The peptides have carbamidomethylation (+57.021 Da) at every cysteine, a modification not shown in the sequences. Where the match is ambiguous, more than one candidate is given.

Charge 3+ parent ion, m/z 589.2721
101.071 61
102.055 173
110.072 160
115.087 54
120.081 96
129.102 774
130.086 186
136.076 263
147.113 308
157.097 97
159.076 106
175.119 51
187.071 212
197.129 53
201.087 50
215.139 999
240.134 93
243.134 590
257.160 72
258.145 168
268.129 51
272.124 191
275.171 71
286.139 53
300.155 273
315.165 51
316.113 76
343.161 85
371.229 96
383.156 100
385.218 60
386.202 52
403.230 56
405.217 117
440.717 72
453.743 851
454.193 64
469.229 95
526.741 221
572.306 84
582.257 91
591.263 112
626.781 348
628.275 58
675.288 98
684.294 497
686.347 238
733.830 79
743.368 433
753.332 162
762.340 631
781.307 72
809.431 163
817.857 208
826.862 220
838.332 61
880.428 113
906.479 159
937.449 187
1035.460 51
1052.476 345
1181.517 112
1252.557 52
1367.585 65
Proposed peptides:
  IEGVDAEDGHGPGEQQK - secure, 99%
Modified residues: none
Formula: C72H112N22O30
Calculated mass: 1764.7915 Da
Precursor error: +1.7 ppm
Explained intensity: 79%
Backbone bonds with an ion: 14 of 16
Species: Homo sapiens
Identified fragments: 101.07 -> imm. Q | 102.06 -> imm. E | 110.07 -> imm. H | 129.10 -> y1-H2O | 130.09 -> y1-NH3 | 147.11 -> y1 | 157.10 -> int GV | 159.08 -> int EG-CO | 187.07 -> int EG | 201.09 -> int AE | 215.14 -> a2 | 243.13 -> b2 | 257.16 -> y2-H2O | 258.15 -> y2-NH3 | 268.13 -> int EGV-H2O | 272.12 -> int GVD | 275.17 -> y2 | 286.14 -> int EGV | 300.16 -> b3 | 316.11 -> int DAE | 343.16 -> int GVDA | 385.22 -> y3-H2O | 386.20 -> y3-NH3 | 403.23 -> y3 | 440.72 -> y8(2+) | 469.23 -> y9(2+) | 526.74 -> y10(2+) | 582.26 -> y11-H2O(2+) | 591.26 -> y11(2+) | 626.78 -> y12(2+) | 675.29 -> y13-H2O(2+) | 684.29 -> y13(2+) | 686.35 -> y6 | 733.83 -> y14(2+) | 743.37 -> y7 | 753.33 -> y15-H2O(2+) | 762.34 -> y15(2+) | 817.86 -> y16-H2O(2+) | 826.86 -> y16(2+) | 880.43 -> y8 | 937.45 -> y9 | 1052.48 -> y10 | 1181.52 -> y11 | 1252.56 -> y12 | 1367.59 -> y13

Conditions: The sample was obtained from Homo sapiens. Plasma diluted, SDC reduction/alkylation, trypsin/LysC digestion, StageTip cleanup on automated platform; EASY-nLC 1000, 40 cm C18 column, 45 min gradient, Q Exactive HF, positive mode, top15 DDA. Conditions of this sample: material: blood plasma; clinical group: obesity; extract: undepleted plasma digest. Spectra were acquired by HCD fragmentation.